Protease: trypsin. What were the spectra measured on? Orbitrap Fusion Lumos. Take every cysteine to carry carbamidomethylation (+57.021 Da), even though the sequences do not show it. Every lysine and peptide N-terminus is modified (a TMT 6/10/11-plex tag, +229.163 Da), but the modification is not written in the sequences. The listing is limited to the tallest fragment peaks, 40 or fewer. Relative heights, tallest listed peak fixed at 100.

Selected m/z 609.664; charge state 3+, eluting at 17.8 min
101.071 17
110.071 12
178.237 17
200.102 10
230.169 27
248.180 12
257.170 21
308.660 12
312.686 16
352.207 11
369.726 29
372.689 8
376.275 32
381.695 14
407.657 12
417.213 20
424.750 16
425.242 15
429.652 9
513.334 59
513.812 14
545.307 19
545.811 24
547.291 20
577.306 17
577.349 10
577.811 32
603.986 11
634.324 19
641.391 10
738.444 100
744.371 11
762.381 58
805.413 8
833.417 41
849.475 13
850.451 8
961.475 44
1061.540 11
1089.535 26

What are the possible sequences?
DTTSQAQQPQHK
Probability: 0.99

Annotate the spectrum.
738.444 y4; 513.334 y2; 762.381 b5; 961.475 b7; 833.417 b6; 376.275 y1; 369.726 y4^2; 230.169 whole tag; 1089.535 b8; 257.170 y2^2; 547.291 b3; 634.324 b4; 101.071 Imm-Q; 312.686 y3-17^2; 425.242 y5-17^2; 849.475 y5-17; 110.071 Imm-H; 1061.540 a8; 603.986 p-17^3; 744.371 b5-18; 641.391 y3; 200.102 QA internal

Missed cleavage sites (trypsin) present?
None present.

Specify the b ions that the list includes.
b3, b4, b5, b6, b7 and b8.

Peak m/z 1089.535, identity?
m/z 1089.535 is b8: the first 8 residues (DTTSQAQQ), charge 1+.